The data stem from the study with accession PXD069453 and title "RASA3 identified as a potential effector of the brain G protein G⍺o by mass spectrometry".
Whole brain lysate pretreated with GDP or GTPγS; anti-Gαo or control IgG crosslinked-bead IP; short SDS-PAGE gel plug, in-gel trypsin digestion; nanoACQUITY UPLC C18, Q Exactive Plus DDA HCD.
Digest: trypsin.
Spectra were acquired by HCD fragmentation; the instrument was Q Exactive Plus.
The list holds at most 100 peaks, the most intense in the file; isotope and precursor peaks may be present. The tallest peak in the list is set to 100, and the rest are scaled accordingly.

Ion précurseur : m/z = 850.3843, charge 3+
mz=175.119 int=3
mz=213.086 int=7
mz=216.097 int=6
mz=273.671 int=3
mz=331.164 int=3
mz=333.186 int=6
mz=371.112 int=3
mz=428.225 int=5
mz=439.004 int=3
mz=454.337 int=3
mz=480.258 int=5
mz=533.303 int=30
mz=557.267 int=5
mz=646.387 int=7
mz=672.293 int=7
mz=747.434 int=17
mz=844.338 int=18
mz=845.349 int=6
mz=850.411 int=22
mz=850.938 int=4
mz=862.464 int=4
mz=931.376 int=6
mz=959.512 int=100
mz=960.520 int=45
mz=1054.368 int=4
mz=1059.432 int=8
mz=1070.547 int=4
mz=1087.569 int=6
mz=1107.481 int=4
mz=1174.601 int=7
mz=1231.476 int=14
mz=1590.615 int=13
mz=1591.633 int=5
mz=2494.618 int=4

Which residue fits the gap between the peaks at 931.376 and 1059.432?
Between the peaks lies a gap of 128.056, matching glutamine (Q), for which the residue mass is 128.059.

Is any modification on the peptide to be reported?
None to report.

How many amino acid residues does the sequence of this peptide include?
Residue count: 25.

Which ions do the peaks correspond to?
175.12 → y1
213.09 → int PD
216.10 → int SQ
333.19 → y3
428.23 → b4
480.26 → y9²⁺
533.30 → y5
557.27 → b5
646.39 → y6
672.29 → b6
747.43 → y7
844.34 → b8
845.35 → b8 M+1
862.46 → y8
931.38 → b9
959.51 → y9
960.52 → y9 M+1
1059.43 → b10
1070.55 → y10-NH3
1087.57 → y10
1174.60 → y11
1231.48 → b12
1590.62 → b16

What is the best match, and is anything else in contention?
RDGVEDGDSQGDGSSQPDTISIASR [secure]

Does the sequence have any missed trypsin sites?
Yes, 1: after R1.

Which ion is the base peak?
The ion y9 accounts for m/z 959.512: the last 9 residues (PDTISIASR), charge 1+.